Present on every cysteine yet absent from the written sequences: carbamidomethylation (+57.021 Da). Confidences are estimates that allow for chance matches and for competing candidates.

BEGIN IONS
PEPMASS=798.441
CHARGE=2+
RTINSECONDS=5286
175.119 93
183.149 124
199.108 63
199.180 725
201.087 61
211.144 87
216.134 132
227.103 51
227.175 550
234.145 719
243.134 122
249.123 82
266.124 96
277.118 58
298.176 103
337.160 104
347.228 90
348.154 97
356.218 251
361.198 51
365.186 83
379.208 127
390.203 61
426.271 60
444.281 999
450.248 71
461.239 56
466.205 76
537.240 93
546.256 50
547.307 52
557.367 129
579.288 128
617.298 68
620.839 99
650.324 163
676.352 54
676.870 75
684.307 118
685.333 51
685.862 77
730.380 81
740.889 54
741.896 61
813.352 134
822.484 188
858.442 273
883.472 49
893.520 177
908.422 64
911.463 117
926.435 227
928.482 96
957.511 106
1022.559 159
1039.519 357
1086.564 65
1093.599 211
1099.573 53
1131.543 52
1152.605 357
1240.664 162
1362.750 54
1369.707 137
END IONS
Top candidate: LLEFAEAHQIPISK, 99%
Monoisotopic mass: 1594.8719 Da
Explained intensity: 75%
From protein: Argininosuccinate synthase (argG, Q5LWG3)
Species: Ruegeria pomeroyi
Measured neutral mass: 1594.867 Da
Peak identities:
y(4)+ 444.281
a(2)+ 199.180
y(2)+ 234.145
b(2)+ 227.175
b(9)+ 1039.519
b(10)+ 1152.605
b(3)+ 356.218
y(10)+ 1093.599
y(7)+ 822.484
y(8)+ 893.520
y(11)+ 1240.664
y(9)+ 1022.559
y(12)+ 1369.707
y(2)-H2O+ 216.134
y(5)+ 557.367
HQI internal 379.208
IP-CO internal 183.149
LE internal 243.134
b(8)+ 911.463
AHQ internal 337.160
PIS internal 298.176
y(11)++ 620.839
EFA internal 348.154
HQ internal 266.124
y(3)+ 347.228
IP internal 211.144
EF-CO internal 249.123
EAHQ internal 466.205
AHQI internal 450.248
y(13)++ 741.896
LEF internal 390.203
AE internal 201.087
y(4)-H2O+ 426.271
EF internal 277.118
LEFA internal 461.239
y(12)-H2O++ 676.352
b(12)+ 1362.750
y(10)++ 547.307
a(8)+ 883.472
Apparently also in the isolation window: ADYSAEVGALAAAGGDR, charge 2, m/z 797.38; its peaks: y(1)+ 175.119, y(7)+ 617.298, y(8)+ 730.380, y(10)+ 858.442, y(11)+ 957.511

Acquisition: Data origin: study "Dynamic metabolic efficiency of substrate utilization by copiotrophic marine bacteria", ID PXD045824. The study covers Alteromonas macleodii and Ruegeria pomeroyi DSS-3. The sample: strain: DSS-3; material: cells; medium: acetate. Proteins were subjected to digestion with trypsin. Which instrument? Orbitrap Fusion.